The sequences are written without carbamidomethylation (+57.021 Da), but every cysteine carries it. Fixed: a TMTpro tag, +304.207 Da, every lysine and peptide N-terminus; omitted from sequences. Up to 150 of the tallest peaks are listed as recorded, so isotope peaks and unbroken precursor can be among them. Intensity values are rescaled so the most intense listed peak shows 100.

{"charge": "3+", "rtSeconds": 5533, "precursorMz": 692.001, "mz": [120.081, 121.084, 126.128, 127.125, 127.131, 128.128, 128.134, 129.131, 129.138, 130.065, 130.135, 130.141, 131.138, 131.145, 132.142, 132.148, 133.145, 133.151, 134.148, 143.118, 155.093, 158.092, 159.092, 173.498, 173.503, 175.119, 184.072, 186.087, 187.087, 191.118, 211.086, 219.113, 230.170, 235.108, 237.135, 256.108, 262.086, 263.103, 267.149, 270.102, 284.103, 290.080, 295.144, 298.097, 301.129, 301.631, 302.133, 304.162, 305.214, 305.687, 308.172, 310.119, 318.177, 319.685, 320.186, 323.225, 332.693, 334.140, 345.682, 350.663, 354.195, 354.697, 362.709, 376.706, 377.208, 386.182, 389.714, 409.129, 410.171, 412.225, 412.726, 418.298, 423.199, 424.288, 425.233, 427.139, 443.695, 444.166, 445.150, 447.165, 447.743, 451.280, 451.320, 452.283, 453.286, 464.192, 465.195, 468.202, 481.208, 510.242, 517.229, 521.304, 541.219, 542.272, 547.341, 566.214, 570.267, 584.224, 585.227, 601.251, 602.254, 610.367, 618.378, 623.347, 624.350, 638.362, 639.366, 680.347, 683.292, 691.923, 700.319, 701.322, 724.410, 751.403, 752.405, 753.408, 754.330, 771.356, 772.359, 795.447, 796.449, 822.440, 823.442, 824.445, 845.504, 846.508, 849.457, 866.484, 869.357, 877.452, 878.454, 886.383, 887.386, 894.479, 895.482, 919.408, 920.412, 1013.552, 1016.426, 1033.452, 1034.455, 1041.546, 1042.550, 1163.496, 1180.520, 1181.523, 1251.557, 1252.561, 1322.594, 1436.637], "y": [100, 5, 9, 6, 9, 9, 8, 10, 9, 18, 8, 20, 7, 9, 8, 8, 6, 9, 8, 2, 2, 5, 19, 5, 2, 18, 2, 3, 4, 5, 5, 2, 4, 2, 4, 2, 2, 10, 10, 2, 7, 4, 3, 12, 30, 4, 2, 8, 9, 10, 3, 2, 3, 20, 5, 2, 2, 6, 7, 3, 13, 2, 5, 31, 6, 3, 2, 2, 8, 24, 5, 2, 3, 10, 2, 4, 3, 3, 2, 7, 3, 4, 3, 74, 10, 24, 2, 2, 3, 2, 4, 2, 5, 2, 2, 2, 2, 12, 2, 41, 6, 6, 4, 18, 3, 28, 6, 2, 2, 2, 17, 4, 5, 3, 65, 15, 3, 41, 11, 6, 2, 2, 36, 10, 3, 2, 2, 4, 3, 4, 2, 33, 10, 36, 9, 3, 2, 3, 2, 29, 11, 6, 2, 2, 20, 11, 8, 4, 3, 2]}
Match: FWNAAFFDAVHCER (confidence 0.99)
Modified residues: only the fixed ones
Formula: C90[13C]7H133N23[15N]2O24S
Monoisotopic mass: 2072.9852 Da
Share of listed intensity explained: 80%
Bond coverage: 13 of 13
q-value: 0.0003
Protein match: SBF1/SBF2 domain-containing protein (6430548M08Rikl, A6IZL7)
Organism: Rattus norvegicus
Order taken from the database: none
Peak identities: 120.081 imm. F, 121.084 imm. F isotope, 126.128 reporter ion, 127.125 reporter ion, 127.131 reporter ion, 128.128 reporter ion, 128.134 reporter ion, 129.131 reporter ion, 129.138 reporter ion, 130.135 reporter ion, 130.141 reporter ion, 131.138 reporter ion, 131.145 reporter ion, 132.142 reporter ion, 132.148 reporter ion, 133.145 reporter ion, 133.151 reporter ion, 134.148 reporter ion, 158.092 y_1-17, 159.092 imm. W, 175.119 y_1, 186.087 int. NA, 191.118 int. AF-28, 219.113 int. AF, 235.108 int. FD-28, 237.135 int. VH, 262.086 int. CE-28, 263.103 int. FD, 267.149 int. FF-28, 270.102 int. HC-28, 290.080 int. CE, 295.144 int. FF, 298.097 int. HC, 301.129 y_4^2, 301.631 y_4^2 isotope, 302.133 y_4^2 2nd isotope, 304.162 y_2, 305.214 cleaved tag, 308.172 int. AVH, 334.140 int. FDA, 350.663 y_5^2, 386.182 y_6^2, 409.129 int. HCE-18, 410.171 int. FFD, 423.199 int. DAVH, 424.288 a_1, 427.139 int. HCE, 443.695 y_7^2, 447.165 y_3-17, 452.283 b_1, 453.286 b_1 isotope, 464.192 y_3, 465.195 y_3 isotope, 468.202 int. AVHC, 481.208 int. AFFD, 517.229 y_8^2, 584.224 y_4-17, 585.227 y_4-17 isotope, 601.251 y_4, 602.254 y_4 isotope, 610.367 a_2, 638.362 b_2, 639.366 b_2 isotope, 683.292 y_5-17, 700.319 y_5, 701.322 y_5 isotope, 724.410 a_3, 752.405 b_3, 753.408 b_3 isotope, 754.330 y_6-17, 771.356 y_6, 772.359 y_6 isotope, 795.447 a_4, 796.449 a_4 isotope, 823.442 b_4, 824.445 b_4 isotope, 866.484 a_5, 869.357 y_7-17, 877.452 b_5-17, 878.454 b_5-17 isotope, 886.383 y_7, 887.386 y_7 isotope, 894.479 b_5, 895.482 b_5 isotope, 1013.552 a_6, 1016.426 y_8-17, 1033.452 y_8, 1034.455 y_8 isotope, 1041.546 b_6, 1042.550 b_6 isotope, 1163.496 y_9-17, 1180.520 y_9, 1181.523 y_9 isotope, 1251.557 y_10, 1252.561 y_10 isotope, 1322.594 y_11, 1436.637 y_12

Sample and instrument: Source organism: Rattus norvegicus. Proteins were cut into peptides with trypsin. Instrument: Orbitrap Fusion (fragmentation by HCD).